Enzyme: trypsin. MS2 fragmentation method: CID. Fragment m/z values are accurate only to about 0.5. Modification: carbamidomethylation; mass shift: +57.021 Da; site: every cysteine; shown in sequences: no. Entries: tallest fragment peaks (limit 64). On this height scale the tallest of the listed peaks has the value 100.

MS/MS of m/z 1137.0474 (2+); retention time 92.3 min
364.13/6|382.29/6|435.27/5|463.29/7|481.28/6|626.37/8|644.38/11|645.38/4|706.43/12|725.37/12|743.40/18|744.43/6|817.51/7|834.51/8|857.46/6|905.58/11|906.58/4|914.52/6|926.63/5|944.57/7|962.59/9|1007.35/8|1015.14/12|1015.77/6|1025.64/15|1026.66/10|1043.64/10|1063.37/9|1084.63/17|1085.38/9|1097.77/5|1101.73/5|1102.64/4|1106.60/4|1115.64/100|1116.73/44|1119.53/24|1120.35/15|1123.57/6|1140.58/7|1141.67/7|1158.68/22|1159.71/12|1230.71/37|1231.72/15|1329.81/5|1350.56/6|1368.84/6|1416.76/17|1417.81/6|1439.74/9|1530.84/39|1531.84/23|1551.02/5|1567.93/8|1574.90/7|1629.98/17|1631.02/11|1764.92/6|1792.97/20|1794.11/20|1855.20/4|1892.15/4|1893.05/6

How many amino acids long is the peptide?
21 residues long.

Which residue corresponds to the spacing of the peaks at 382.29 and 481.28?
Between the peaks lies a gap of 98.99, matching valine (V), for which the residue mass is 99.07.

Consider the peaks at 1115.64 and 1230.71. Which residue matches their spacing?
The step is 115.07; aspartate (D) has residue mass 115.03 and matches it.

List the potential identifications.
EDHVYVNSVDPLAQGGTAWSK (prob. 99%)

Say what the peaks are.
b3-H2O = 364.13, b3 = 382.29, b4-H2O = 463.29, b4 = 481.28, b5-H2O = 626.37, b5 = 644.38, b5 isotope = 645.38, y7 = 706.43, b6-H2O = 725.37, b6 = 743.40, b6 isotope = 744.43, y8-NH3 = 817.51, y8 = 834.51, b7 = 857.46, y9 = 905.58, y9 isotope = 906.58, b8-H2O = 926.63, b8 = 944.57, y19++ = 1015.14, b9-H2O = 1025.64, b9-H2O isotope = 1026.66, b9 = 1043.64, y11-H2O = 1097.77, y11 = 1115.64, y11 isotope = 1116.73, b10-H2O = 1140.58, b10-NH3 = 1141.67, b10 = 1158.68, b10 isotope = 1159.71, y12 = 1230.71, y12 isotope = 1231.72, y13 = 1329.81, b12 = 1368.84, y14 = 1416.76, y14 isotope = 1417.81, b13 = 1439.74, y15 = 1530.84, y15 isotope = 1531.84, b14 = 1567.93, y16 = 1629.98, y16 isotope = 1631.02, b17-H2O = 1764.92, y17 = 1792.97, y17 isotope = 1794.11, y18 = 1892.15

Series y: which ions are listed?
y7, y8, y9, y11, y12, y13, y14, y15, y16, y17, y18 and y19.

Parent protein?
Iron-uptake system-binding protein (feuA, P40409), residues 283 to 303.